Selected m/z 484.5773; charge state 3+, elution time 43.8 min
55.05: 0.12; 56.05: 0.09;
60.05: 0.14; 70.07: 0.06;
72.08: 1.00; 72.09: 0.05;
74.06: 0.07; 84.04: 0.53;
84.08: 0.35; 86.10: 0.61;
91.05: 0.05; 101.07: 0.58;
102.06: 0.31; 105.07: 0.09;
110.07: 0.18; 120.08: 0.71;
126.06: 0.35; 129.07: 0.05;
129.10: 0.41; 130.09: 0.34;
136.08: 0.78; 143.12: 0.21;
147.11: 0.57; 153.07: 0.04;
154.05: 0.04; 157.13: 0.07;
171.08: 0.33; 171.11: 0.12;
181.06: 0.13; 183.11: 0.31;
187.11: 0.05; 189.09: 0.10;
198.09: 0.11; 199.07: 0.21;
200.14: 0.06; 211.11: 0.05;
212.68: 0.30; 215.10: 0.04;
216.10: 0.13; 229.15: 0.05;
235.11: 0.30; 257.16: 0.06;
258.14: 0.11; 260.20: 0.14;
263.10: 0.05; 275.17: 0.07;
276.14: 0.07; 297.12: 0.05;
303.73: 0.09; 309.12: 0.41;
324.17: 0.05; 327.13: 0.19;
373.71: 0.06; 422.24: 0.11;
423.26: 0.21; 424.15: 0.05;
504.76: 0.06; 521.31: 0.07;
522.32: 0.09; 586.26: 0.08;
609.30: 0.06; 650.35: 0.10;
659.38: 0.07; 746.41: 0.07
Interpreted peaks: 60.05: imm(S); 72.08: imm(V); 74.06: y1++; 84.04: imm(E-H2O); 84.08: imm(K-NH3); 86.10: imm(L/I); 101.07: imm(Q); 102.06: a1+; 110.07: imm(H); 120.08: imm(F); 129.10: y1-H2O+; 130.09: y1-NH3+; 136.08: imm(Y); 147.11: y1+; 187.11: int VD-CO; 189.09: a2+; 198.09: int SQ-H2O; 199.07: b2-H2O+; 215.10: int VD; 216.10: int SQ; 235.11: int FS; 260.20: y2+; 263.10: int DF; 324.17: int SHV; 327.13: b3-H2O+; 373.71: y6++; 423.26: y3+; 504.76: y8++; 522.32: y4+; 659.38: y5+; 746.41: y6+
Top hit: ESQVDFSHVYLK
Match confidence: 0.99
Not ruled out: -
Calculated monoisotopic mass: 1450.7092 Da; Backbone bonds with an ion: 7 of 11; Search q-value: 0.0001; Precursor neutral mass: 1450.710 Da
Another precursor seems to contribute: FEM(ox)NTYEVFQK, 3+, precursor 484.56. Ions: 275.17: y2+; 422.24: y3+; 424.15: b3+; 521.31: y4+; 650.35: y5+

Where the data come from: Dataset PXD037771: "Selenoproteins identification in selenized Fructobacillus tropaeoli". Taxon: Fructobacillus tropaeoli. Experimental condition: strain: CRL 2034; material: cell-free extract; medium: MRSf; time: 24 h growth; extract: size-exclusion chromatography selenium peak fraction, trypsin digest. Digestion of the proteins employed trypsin. The instrument in this experiment was Q Exactive HF; ions were fragmented by HCD.